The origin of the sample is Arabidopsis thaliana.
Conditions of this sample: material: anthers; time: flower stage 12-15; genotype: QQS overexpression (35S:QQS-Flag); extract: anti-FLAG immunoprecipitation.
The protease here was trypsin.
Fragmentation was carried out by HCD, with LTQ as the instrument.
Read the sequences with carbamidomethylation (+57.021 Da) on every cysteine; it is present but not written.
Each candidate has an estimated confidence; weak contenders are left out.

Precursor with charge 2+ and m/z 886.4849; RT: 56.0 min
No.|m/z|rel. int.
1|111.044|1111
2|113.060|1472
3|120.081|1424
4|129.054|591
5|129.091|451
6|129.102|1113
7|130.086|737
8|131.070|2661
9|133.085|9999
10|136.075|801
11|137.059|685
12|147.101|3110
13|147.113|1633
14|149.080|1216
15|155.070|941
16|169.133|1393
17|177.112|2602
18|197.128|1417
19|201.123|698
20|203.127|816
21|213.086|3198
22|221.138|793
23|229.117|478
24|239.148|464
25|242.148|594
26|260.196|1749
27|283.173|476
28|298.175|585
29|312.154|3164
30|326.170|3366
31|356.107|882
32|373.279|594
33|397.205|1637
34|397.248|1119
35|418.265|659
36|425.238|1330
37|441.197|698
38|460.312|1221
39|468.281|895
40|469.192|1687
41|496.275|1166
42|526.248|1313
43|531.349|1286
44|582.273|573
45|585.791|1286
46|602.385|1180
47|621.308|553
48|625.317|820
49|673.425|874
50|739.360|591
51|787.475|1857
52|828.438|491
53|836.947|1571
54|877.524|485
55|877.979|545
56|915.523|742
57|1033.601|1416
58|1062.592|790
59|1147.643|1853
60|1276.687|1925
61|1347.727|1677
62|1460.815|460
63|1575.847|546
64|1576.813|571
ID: VPDLAENFVNAAASLLK [very strong, 99%]
Mods: none
Formula: C80H130N20O25
Theoretical neutral mass: 1770.9516 Da
Share of listed intensity explained: 46%
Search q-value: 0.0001
Measured neutral mass: 1770.955 Da
Assignments: 120.08 is immonium F, 129.10 is y1-H2O, 130.09 is y1-NH3, 147.11 is y1, 169.13 is a2, 197.13 is b2, 260.20 is y2, 312.15 is b3, 326.17 is int(PDL), 373.28 is y3, 397.21 is int(PDLA), 425.24 is b4, 460.31 is y4, 468.28 is a5, 496.28 is b5, 526.25 is int(PDLAE), 531.35 is y5, 602.39 is y6, 625.32 is b6, 673.43 is y7, 739.36 is b7, 828.44 is y16-NH3++, 836.95 is y16++, 1033.60 is y10, 1147.64 is y11, 1276.69 is y12, 1347.73 is y13, 1460.82 is y14, 1575.85 is y15